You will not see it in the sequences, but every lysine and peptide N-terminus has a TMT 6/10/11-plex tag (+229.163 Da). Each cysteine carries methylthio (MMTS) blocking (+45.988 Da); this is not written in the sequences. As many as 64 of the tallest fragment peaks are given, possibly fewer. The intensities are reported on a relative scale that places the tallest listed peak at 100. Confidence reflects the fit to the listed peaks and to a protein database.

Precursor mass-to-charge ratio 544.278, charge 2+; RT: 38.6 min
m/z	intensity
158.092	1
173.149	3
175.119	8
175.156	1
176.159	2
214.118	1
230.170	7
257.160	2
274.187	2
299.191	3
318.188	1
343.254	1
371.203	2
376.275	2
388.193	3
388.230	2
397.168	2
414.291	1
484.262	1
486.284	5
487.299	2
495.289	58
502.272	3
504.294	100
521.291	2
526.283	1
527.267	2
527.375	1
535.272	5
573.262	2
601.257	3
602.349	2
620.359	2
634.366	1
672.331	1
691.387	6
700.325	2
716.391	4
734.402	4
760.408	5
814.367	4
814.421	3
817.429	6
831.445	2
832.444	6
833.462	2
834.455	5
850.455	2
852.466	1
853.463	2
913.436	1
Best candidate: S(ph)GFVNVR
Chance of being right: 0.99
Chemical formula: C42[13C]4H76N12[15N]O15P
Calculated monoisotopic mass: 1086.5426 Da
Share of listed intensity explained: 41%
Bonds covered: 6 of 6
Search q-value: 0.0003
Organism: Mus musculus
Neutral mass: 1086.541 Da
Annotated peaks: y1 at 175.119, y2 at 274.187, y3 at 388.230, y4 at 487.299, y5 at 634.366, y6 at 691.387, b1 at 397.168, b3 at 601.257, b4 at 700.325, b5 at 814.367, b6 at 913.436, y1-NH3 at 158.092, y2-NH3 at 257.160, y3-NH3 at 371.203, b4-H3PO4 at 602.349, b5-H3PO4 at 716.391, a3 at 573.262, a4 at 672.331, precursor-H3PO4++ at 495.289, precursor-H2O++ at 535.272, cleaved tag at 230.170

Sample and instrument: Sample source (organism): Mus musculus. The sample: strain: C57BL/6J; material: quadriceps muscle; extract: TiO2 phosphopeptide enrichment (acetyl-lysine flow-through); sex: female; mixed groups: young, aged, aged + Corylin, pooled reference. Enzymatic digestion was performed using trypsin. Tandem mass spectra were obtained on Orbitrap Fusion Lumos.